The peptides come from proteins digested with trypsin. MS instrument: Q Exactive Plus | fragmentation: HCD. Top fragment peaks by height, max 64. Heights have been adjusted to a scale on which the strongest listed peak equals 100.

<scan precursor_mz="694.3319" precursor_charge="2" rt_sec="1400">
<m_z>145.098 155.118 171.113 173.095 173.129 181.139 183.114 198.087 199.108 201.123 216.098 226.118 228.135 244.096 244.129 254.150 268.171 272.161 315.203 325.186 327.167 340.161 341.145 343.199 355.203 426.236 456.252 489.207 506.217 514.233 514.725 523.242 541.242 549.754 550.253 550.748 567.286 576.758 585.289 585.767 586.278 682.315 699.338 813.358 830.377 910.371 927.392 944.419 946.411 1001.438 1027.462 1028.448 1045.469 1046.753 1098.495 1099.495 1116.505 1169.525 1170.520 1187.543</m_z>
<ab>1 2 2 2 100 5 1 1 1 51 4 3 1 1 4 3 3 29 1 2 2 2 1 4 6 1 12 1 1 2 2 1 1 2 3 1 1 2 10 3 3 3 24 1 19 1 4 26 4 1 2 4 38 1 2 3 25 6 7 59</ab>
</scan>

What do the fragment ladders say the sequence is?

The neutral mass calculated from the precursor m/z 694.3319 and charge 2+ is 1386.649 Da.

The y ions, taken from the C-terminus, build up from water plus a proton (19.018):
y1 181.139: +162.121 = R(+6.02)
y2 268.171: +87.032 = S
y3 355.203: +87.032 = S
y4 456.252: +101.049 = T
y5 585.289: +129.037 = E
y6 699.338: +114.049 = N
y7 830.377: +131.039 = M
y8 944.419: +114.042 = N
y9 1045.469: +101.050 = T
y10 1116.505: +71.036 = A
y11 1187.543: +71.038 = A
Mass difference, last y ion to MH+: 200.11 = perhaps L/I + S, or T + V (order unknown)

b series, read from the N-terminus, starting from a proton (1.007):
b2 201.123: +200.116 = perhaps L/I + S, or T + V (order unknown)
b3 272.161: +71.038 = A
b4 343.199: +71.038 = A

That gives [200.116]AATNMNETSSR(+6); these steps do not settle the rest.

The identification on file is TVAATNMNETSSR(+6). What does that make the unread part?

The gap of 200.116 is TV, calculated 200.116.
The peptide's calculated mass is 1386.650 Da.

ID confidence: 99%
Peak annotations: internal VA 171.113; a2 173.129; y1 181.139; b2-H2O 183.114; internal TN-H2O 198.087; b2 201.123; internal TN 216.098; internal AAT-H2O 226.118; internal AAT 244.129; b3-H2O 254.150; y2 268.171; b3 272.161; a4 315.203; b4-H2O 325.186; b4 343.199; y3 355.203; b5-H2O 426.236; y4 456.252; y9-H2O(2+) 514.233; y9-NH3(2+) 514.725; y9(2+) 523.242; y10-H2O(2+) 549.754; y5-H2O 567.286; y5 585.289; y11-NH3(2+) 585.767; y6-NH3 682.315; y6 699.338; y7-NH3 813.358; y7 830.377; y8-NH3 927.392; y8 944.419; y9-H2O 1027.462; y9-NH3 1028.448; y9 1045.469; y10-H2O 1098.495; y10-H2O 13C 1099.495; y10 1116.505; y11-H2O 1169.525; y11-NH3 1170.520; y11 1187.543